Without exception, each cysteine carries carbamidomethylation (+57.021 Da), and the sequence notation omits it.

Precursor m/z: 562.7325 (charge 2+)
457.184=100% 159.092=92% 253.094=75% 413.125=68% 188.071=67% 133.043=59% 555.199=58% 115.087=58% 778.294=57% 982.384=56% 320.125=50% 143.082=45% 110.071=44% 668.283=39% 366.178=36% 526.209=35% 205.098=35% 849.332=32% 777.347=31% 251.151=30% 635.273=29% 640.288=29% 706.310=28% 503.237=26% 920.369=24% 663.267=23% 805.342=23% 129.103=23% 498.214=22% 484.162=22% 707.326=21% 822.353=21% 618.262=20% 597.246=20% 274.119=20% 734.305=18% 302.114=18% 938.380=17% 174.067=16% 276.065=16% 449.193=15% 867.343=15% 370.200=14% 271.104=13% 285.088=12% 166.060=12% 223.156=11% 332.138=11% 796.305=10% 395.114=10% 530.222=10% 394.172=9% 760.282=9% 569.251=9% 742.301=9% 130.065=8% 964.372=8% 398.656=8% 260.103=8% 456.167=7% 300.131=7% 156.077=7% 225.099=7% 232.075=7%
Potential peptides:
  AACDHIHDW [0.99]
Modifications: only the fixed ones
Formula: C48H65N15O15S
Explained intensity: 66%
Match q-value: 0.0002
Protein match: Malate dehydrogenase, cytoplasmic (mdh-1, Q9UAV5)
Position in protein: 250-258
Order not fixed by the main ion series: none
Annotation:
m/z 110.071: Imm-H
m/z 115.087: a_2
m/z 133.043: Imm-C(cam)
m/z 143.082: b_2
m/z 159.092: Imm-W
m/z 205.098: y_1
m/z 223.156: int(HI-CO)
m/z 225.099: int(DH-CO)
m/z 232.075: int(AC)
m/z 251.151: int(HI)
m/z 253.094: int(DH)
m/z 276.065: int(CD)
m/z 302.114: y_2-H2O
m/z 320.125: y_2
m/z 366.178: int(DHI)
m/z 394.172: b_7-H2O++
m/z 413.125: int(CDH)
m/z 457.184: y_3
m/z 484.162: int(ACDH)
m/z 503.237: int(DHIH)
m/z 526.209: int(CDHI)
m/z 555.199: b_5
m/z 640.288: a_6
m/z 668.283: b_6
m/z 707.326: y_5
m/z 777.347: a_7
m/z 805.342: b_7
m/z 822.353: y_6
m/z 920.369: b_8
m/z 964.372: y_7-H2O
m/z 982.384: y_7

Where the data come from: Species sampled: Caenorhabditis elegans. Experimental condition: strain: syp-4::ha(ie29); gfp::cosa-1(meIs8); genotype: HA-tagged SYP-4, GFP-tagged COSA-1; material: meiotic nuclei from germline; time: young adult (48 hours after L1); medium: peptone-enriched nematode growth medium with E. coli OP50; treatment: bait: anti-HA antibody (SYP-4::HA); extract: anti-HA immunoprecipitation, in-gel digestion. The protease used was chymotrypsin.